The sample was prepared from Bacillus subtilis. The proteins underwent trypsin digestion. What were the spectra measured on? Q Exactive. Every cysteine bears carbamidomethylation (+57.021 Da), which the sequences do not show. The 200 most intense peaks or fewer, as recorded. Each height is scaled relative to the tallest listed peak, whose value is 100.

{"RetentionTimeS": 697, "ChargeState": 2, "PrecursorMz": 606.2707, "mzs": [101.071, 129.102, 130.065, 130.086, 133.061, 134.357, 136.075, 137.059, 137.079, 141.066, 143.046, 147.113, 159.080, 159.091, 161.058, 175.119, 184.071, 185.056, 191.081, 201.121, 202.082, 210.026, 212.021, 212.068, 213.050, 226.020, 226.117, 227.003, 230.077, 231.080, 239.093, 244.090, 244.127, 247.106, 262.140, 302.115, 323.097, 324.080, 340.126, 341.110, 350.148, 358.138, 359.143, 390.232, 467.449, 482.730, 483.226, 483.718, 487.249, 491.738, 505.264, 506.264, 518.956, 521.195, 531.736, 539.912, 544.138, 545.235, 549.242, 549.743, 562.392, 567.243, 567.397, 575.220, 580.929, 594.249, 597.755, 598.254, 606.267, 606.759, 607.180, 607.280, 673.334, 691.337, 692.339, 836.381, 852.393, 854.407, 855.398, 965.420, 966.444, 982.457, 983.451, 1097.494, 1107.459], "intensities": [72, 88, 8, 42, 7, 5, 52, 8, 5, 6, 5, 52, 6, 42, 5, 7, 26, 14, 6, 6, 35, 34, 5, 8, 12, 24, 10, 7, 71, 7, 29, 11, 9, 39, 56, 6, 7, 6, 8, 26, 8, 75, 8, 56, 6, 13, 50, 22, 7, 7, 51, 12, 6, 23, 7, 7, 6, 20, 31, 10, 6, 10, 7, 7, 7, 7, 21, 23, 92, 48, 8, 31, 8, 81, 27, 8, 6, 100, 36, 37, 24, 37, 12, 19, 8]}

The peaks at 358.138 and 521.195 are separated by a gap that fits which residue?
Measured gap 163.057 versus residue mass 163.063: a match to tyrosine (Y).

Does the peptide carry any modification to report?
No, nothing to report.

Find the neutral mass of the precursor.
1210.527 Da. Working: subtract the proton mass 1.00728 from the m/z, then multiply by 2.

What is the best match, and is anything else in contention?
* NDQYWDKDK [0.99]

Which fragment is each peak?
101.07  immonium Q
129.10  y1-H2O+
130.09  y1-NH3+
136.08  immonium Y
137.08  immonium Y iso1
147.11  y1+
159.09  immonium W
202.08  a2+
212.07  b2-H2O+
213.05  b2-NH3+
230.08  b2+
231.08  b2+ iso1
244.13  y2-H2O+
262.14  y2+
302.12  internal WD
340.13  b3-H2O+
341.11  b3-NH3+
350.15  internal YW
358.14  b3+
359.14  b3+ iso1
390.23  y3+
482.73  y7-H2O++
483.23  y7-NH3++
487.25  y4-H2O+
491.74  y7++
505.26  y4+
506.26  y4+ iso1
521.20  b4+
545.24  internal WDKD
549.24  y8++
549.74  y8++ iso1
597.76  precursor-NH3++
598.25  precursor-NH3++ iso1
606.27  precursor++
673.33  y5-H2O+
691.34  y5+
692.34  y5+ iso1
836.38  y6-H2O+
854.41  y6+
965.42  y7-NH3+
982.46  y7+
1097.49  y8+

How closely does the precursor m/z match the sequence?
The theoretical value, m/z 606.2700, yields a relative error of +1.1 ppm.